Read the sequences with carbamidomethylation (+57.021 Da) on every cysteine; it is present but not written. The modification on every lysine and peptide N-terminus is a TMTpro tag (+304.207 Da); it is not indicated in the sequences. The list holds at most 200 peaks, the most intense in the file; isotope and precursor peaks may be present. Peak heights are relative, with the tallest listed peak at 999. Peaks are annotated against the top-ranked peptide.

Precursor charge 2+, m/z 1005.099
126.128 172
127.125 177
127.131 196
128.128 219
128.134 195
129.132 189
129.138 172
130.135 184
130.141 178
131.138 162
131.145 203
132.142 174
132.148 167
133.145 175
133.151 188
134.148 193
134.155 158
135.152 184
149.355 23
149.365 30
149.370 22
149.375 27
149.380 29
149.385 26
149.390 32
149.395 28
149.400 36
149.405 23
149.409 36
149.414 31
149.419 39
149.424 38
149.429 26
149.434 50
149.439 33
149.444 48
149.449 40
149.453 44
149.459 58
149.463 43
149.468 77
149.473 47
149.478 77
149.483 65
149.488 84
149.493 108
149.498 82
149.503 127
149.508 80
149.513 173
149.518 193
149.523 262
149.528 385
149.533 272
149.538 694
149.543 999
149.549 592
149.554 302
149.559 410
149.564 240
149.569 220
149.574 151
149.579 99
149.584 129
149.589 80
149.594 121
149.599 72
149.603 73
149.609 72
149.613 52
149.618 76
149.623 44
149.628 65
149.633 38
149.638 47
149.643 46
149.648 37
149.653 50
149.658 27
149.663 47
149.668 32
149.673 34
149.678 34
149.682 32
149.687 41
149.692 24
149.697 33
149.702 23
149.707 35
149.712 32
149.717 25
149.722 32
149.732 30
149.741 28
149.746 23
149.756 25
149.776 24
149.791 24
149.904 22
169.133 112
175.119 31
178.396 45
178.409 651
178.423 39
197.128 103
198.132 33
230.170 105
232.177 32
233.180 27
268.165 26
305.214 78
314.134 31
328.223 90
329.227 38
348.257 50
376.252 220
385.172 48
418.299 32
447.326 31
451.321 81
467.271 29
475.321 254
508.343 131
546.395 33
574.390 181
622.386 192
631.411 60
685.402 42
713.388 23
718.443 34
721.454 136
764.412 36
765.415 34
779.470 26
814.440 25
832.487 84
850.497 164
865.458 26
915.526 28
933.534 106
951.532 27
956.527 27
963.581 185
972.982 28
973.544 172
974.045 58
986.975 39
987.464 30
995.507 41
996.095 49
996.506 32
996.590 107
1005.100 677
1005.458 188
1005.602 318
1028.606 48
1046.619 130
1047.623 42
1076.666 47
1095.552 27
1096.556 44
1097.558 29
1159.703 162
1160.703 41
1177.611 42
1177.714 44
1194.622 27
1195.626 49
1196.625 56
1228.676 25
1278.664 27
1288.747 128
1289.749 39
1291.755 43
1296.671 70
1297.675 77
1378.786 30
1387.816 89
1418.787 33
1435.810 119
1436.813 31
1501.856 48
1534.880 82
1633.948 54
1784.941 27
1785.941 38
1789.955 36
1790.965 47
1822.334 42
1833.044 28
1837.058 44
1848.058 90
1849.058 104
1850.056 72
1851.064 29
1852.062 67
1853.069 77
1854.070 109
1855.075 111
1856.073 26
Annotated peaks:
mz,ion
451.321,y1
508.343,y2
622.386,y3
721.454,y4
850.497,y5
963.581,y6
1076.666,y7
1177.714,y8
1291.755,y9
1378.786,y10
1435.810,y11
1534.880,y12
1633.948,y13
376.252,b1
475.321,b2
574.390,b3
631.411,b4
718.443,b5
832.487,b6
933.534,b7
1046.619,b8
1159.703,b9
1288.747,b10
1387.816,b11
1501.856,b12
1418.787,y11-NH3
915.526,b7-H2O
1028.606,b8-H2O
348.257,a1
447.326,a2
546.395,a3
996.095,p-H2O^2
996.590,p-NH3^2
1005.100,p^2
328.223,internal TII
305.214,cleaved tag
126.128,reporter
127.125,reporter
127.131,reporter
128.128,reporter
128.134,reporter
129.132,reporter
129.138,reporter
130.135,reporter
130.141,reporter
131.138,reporter
131.145,reporter
132.142,reporter
132.148,reporter
133.145,reporter
133.151,reporter
134.148,reporter
134.155,reporter
135.152,reporter
329.227,internal TII M+1
1005.602,p^2 M+1
1047.623,b8 M+1
1160.703,b9 M+1
1289.749,b10 M+1
1436.813,y11 M+1
Candidate: AVVGSNTIIEVNGK [confident]
Mods: only the fixed ones
Theoretical neutral mass: 2008.1814 Da
Share of listed intensity explained: 40%
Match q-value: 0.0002

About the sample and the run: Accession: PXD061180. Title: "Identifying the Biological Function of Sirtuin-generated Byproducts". The sample derives from Homo sapiens. Sample conditions: strain: HCT116; material: cell lysate; extract: soluble fraction after 48-58 °C heat gradient; multiplexed treatments: water control, O-acetyl-ADP-ribose, ADP-ribose, nicotinamide, NAD, AMP (1 mM each). Proteolysis was carried out with trypsin. Instrument: Orbitrap Fusion Lumos; fragmentation: HCD.